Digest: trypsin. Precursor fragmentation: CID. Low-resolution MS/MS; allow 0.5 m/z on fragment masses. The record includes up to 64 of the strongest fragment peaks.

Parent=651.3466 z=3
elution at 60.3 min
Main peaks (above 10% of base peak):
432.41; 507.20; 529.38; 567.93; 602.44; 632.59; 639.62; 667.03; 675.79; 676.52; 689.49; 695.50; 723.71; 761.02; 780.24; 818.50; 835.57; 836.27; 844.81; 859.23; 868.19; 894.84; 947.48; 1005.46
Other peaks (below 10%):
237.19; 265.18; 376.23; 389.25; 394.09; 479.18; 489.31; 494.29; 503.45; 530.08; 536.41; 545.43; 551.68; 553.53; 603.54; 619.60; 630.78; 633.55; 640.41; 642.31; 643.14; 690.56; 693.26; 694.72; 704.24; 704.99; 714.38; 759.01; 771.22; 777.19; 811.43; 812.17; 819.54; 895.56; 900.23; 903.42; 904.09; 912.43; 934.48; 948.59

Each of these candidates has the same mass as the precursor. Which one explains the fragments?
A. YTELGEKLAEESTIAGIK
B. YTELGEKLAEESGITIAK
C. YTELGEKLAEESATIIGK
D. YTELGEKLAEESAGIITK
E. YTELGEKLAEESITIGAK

Answer: B

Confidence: 99%
What each peak is: a2+ (237.19); b2+ (265.18); b3-H2O+ (376.23); b3+ (394.09); y4+ (432.41); b4-H2O+ (489.31); b9++ (503.45); b4+ (507.20); y5+ (545.43); b10++ (567.93); y6+ (602.44); y6+ isotope (603.54); y12++ (630.78); b11++ (632.59); b12-H2O++ (667.03); b12++ (675.79); y7+ (689.49); y7+ isotope (690.56); b6+ (693.26); y14++ (723.71); b14++ (761.02); y15++ (780.24); b15++ (811.43); y8+ (818.50); y8+ isotope (819.54); y16-H2O++ (835.57); y16++ (844.81); b16-H2O++ (859.23); b16++ (868.19); b17++ (903.42); b8+ (934.48); y9+ (947.48); y9+ isotope (948.59); b9+ (1005.46)